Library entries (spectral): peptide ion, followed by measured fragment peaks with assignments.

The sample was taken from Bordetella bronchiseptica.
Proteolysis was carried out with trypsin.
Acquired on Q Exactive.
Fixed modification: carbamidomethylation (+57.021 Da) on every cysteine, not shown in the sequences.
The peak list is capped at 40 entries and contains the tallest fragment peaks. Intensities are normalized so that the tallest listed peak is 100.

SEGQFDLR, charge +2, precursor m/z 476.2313
101.0714 = 10.9 <immonium Q>
102.0554 = 18.3 <immonium E>
104.5413 = 8.6
110.0716 = 18.8
112.0874 = 6.1 <immonium R-NH3>
115.0871 = 6.2
116.0712 = 6.1
120.0811 = 27.6 <immonium F>
126.0554 = 32.9
129.0661 = 5.6
129.1026 = 33.0
130.0860 = 9.8
136.0761 = 18.0
141.0664 = 4.8
143.1179 = 5.2
144.0656 = 11.6
147.1127 = 9.6
154.0500 = 30.7
155.1186 = 13.4
156.1136 = 4.8
158.0925 = 10.0 <y1-NH3>
159.0920 = 8.8
169.0610 = 10.5
171.0766 = 28.0
173.0920 = 4.8
175.1192 = 47.5 <y1>
186.0882 = 15.9 <internal-GQ>
189.0873 = 85.6 <a2>
201.1234 = 6.7
203.1212 = 13.3
217.0818 = 39.6 <b2>
231.1145 = 12.2
271.1765 = 8.7 <y2-NH3>
288.2033 = 100.0 <y2>
403.2300 = 15.4 <y3>
418.1711 = 6.4
550.2985 = 22.7 <y4>
678.3535 = 7.1 <y5>
718.3546 = 5.3 <y6-NH3>
735.3794 = 62.5 <y6>
Posterior probability: 0.99